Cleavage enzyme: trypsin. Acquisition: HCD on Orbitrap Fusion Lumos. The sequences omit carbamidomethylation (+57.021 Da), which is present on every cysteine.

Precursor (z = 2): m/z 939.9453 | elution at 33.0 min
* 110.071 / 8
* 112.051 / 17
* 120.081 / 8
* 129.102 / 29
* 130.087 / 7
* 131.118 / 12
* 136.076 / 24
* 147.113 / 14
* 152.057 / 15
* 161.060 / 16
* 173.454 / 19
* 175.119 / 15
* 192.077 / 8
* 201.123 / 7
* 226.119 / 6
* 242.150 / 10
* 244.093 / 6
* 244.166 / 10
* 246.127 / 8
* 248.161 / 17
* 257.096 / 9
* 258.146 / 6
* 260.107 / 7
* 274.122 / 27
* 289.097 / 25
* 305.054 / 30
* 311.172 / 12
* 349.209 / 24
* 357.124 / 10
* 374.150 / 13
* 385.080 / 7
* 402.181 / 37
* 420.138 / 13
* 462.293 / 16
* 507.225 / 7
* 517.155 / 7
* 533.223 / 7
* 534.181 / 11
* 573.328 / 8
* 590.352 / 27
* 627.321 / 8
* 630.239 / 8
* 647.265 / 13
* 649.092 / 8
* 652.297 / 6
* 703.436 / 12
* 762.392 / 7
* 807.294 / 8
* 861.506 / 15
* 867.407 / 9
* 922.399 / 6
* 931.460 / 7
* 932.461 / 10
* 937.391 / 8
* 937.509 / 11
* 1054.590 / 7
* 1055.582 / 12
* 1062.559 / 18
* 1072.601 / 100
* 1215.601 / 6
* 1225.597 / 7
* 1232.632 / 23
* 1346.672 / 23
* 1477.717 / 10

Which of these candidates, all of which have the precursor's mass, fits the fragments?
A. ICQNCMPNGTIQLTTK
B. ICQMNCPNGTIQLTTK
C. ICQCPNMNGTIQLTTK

B. b and y ions matched in the spectrum: 12 for A, 16 for B and 10 for C.

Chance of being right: 0.99
Peak labels:
m/z 129.102: y1-H2O
m/z 130.087: y1-NH3
m/z 147.113: y1
m/z 242.150: internal-IQ
m/z 246.127: a2
m/z 248.161: y2
m/z 260.107: internal-QM
m/z 274.122: b2
m/z 289.097: internal-CQ
m/z 349.209: y3
m/z 374.150: internal-QMN
m/z 402.181: b3
m/z 420.138: internal-CQM
m/z 462.293: y4
m/z 533.223: b4
m/z 534.181: internal-CQMN
m/z 573.328: y5-NH3
m/z 590.352: y5
m/z 630.239: b5-NH3
m/z 647.265: b5
m/z 703.436: y6
m/z 807.294: b6
m/z 861.506: y8
m/z 1054.590: y10-H2O
m/z 1055.582: y10-NH3
m/z 1072.601: y10
m/z 1215.601: y11-NH3
m/z 1232.632: y11
m/z 1346.672: y12
m/z 1477.717: y13